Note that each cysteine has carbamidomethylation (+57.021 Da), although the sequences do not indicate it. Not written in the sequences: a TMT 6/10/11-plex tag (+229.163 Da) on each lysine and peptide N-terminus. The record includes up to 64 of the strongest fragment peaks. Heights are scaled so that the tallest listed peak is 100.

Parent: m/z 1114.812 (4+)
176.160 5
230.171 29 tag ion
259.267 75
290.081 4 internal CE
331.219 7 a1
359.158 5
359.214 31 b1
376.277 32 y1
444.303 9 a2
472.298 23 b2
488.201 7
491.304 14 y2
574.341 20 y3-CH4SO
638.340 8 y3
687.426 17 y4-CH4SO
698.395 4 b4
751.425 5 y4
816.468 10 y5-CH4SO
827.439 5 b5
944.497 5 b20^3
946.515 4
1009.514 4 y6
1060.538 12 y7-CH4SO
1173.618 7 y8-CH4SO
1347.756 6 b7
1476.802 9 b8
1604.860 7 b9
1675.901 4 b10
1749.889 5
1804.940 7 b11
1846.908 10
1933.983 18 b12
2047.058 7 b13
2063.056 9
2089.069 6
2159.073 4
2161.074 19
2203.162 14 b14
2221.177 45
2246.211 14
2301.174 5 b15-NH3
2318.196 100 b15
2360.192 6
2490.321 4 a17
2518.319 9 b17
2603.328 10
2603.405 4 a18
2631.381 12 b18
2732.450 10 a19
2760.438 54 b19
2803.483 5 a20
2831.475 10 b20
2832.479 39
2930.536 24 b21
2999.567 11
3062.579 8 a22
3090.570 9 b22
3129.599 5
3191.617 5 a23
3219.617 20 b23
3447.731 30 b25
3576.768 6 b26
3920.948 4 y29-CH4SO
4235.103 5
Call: EIPEEYKEQAEELRN(deam)SLIEAVCELDEELM(ox)DK
Confidence: medium, 75%
Alternative assignments: EIPEEYKEQAEELR(cit)NSLIEAVCELDEELM(ox)DK (very low, 15%)
Same sequence; the site is what is uncertain.

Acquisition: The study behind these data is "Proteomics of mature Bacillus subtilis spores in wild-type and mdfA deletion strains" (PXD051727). Derived from Bacillus subtilis PY79. Spores lysed in 8 M urea, reduced with TCEP, alkylated with chloroacetamide, digested with LysC and trypsin, C18 desalted, TMT10plex labelled, high-pH reversed-phase fractionated into 8 fractions; nano-UPLC C18 with Orbitrap Fusion Lumos HCD data-dependent acquisition. The sample: strain: PY79; material: mature spores; extract: high pH reversed-phase peptide fraction; fraction: 1. Proteolytic enzyme: trypsin.